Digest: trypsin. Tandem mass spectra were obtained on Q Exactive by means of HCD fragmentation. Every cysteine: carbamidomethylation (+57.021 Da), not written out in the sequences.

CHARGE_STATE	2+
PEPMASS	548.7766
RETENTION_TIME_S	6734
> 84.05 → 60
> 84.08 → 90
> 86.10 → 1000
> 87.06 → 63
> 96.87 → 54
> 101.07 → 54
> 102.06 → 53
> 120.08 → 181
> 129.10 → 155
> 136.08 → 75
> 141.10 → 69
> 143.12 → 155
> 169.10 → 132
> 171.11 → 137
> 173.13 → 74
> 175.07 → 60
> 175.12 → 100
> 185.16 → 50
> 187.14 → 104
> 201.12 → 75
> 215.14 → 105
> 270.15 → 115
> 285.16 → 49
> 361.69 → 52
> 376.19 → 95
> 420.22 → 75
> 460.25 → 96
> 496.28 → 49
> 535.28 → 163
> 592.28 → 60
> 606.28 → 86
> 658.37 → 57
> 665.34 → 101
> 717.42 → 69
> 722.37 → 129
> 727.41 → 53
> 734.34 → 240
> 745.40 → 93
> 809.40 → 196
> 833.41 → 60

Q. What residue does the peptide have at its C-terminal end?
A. That is arginine (R).

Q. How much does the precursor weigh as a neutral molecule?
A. The neutral mass is 1095.539 Da, from (m/z − 1.00728) × 2.

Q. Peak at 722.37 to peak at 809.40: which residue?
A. For a gap of 87.03, the match is serine (S), with residue mass 87.03.

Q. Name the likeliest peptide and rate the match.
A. SSLSGPVM[Oxidation]FR
Confidence in the match: confident

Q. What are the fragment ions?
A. immonium L/I (86.10), immonium F (120.08), int. SL-CO (173.13), b2 (175.07), y1 (175.12), int. SL (201.12), b3-H2O (270.15), y6(2+) (361.69), y6-CH4SO (658.37), y5 (665.34), y6 (722.37), y7-CH4SO (745.40), y7 (809.40)

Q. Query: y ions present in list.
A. y1, y5, y6 and y7.

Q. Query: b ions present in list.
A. b2.

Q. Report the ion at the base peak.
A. The identity of the m/z 86.10 peak is immonium L/I: the immonium ion of leucine or isoleucine.